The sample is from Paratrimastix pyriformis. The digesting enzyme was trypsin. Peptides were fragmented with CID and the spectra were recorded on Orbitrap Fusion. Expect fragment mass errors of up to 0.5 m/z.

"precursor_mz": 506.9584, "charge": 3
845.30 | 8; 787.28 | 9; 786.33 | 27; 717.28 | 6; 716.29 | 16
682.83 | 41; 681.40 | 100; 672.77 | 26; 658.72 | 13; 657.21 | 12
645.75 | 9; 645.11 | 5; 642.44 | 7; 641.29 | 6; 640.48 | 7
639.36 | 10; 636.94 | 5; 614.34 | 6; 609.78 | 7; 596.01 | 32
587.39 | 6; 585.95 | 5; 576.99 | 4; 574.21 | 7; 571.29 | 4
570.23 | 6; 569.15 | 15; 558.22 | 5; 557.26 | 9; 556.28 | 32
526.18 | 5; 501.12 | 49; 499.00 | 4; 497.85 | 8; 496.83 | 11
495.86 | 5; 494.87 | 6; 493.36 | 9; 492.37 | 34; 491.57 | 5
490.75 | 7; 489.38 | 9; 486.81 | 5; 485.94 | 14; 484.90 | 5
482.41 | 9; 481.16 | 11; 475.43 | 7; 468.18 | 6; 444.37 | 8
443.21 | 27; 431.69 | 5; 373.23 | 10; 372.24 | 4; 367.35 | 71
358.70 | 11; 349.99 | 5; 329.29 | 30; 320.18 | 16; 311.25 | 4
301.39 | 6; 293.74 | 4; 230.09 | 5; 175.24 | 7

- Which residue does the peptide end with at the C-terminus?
  Arginine (R)

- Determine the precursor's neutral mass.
  Result 1517.853 Da; calc: (m/z − 1.00728) × 3.

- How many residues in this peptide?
  12 residues in total.

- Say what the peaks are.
  y1 (175.24) | y3 or b5++ (329.29) | y6++ (367.35) | b2 (372.24) | y7++ (431.69) | b3 (443.21) | b3 iso1 (444.37) | y4-NH3 (468.18) | parent-H2O+++ (501.12) | b4 (556.28) | b4 iso1 (557.26) | y5-NH3 (569.15) | y5-NH3 iso1 (570.23) | y10++ (574.21) | b9++ (596.01) | y11++ (609.78) | b5-H2O (639.36) | b5 (657.21) | b11++ (672.77) | y6-NH3 (716.29) | y6-NH3 iso1 (717.28) | b6 (786.33) | b6 iso1 (787.28)

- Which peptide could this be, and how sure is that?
  (+229.16)-AAALTEFTRPGR
Confidence in the match: secure, 99%

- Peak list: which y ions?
  y1, y6, y7, y10 and y11.